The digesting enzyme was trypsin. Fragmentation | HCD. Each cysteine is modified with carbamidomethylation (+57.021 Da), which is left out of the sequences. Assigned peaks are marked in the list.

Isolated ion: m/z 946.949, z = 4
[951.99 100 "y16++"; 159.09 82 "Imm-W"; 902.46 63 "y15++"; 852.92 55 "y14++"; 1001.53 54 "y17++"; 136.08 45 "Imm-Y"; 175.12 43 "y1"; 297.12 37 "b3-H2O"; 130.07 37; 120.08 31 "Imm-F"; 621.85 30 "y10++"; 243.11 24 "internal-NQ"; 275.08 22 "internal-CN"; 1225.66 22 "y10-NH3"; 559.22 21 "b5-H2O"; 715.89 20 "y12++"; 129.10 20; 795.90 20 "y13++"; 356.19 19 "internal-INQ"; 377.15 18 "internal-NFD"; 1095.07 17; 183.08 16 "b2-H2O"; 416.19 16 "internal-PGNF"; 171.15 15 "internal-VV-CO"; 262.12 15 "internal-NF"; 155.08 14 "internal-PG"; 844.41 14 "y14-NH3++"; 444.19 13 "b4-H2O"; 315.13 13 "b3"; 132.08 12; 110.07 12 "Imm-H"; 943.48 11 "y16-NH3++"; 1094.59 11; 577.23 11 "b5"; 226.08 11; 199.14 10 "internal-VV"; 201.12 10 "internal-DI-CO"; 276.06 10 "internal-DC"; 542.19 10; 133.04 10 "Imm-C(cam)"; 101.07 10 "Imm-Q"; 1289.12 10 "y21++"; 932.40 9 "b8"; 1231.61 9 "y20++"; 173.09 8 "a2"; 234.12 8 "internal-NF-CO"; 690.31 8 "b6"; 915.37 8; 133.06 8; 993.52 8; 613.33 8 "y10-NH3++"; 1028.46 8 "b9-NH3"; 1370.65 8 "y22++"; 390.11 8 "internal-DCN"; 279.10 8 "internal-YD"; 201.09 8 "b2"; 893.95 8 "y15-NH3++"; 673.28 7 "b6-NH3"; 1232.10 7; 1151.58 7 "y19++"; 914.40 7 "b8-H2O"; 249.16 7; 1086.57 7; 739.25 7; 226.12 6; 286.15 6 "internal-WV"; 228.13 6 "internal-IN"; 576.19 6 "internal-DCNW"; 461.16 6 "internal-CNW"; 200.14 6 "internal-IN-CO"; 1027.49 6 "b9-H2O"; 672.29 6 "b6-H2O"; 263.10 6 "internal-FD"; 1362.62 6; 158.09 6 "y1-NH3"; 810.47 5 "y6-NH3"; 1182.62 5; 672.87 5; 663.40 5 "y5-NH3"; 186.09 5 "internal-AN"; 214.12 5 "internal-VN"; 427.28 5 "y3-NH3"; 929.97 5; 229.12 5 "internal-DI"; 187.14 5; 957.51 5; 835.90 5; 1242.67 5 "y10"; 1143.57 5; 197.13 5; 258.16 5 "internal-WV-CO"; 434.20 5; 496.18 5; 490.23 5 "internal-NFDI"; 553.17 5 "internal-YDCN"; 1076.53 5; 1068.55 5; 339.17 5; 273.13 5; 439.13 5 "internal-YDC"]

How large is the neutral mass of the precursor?
3783.767 Da, i.e. (m/z − 1.00728) × 4.

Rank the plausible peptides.
* EANFDINQLYDCNWVVVNCSTPGNFFHVLRR (confidence 99%)

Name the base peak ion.
Ion y16++ is the peak at m/z 951.99: the last 16 residues (VVNCSTPGNFFHVLRR), charge 2+.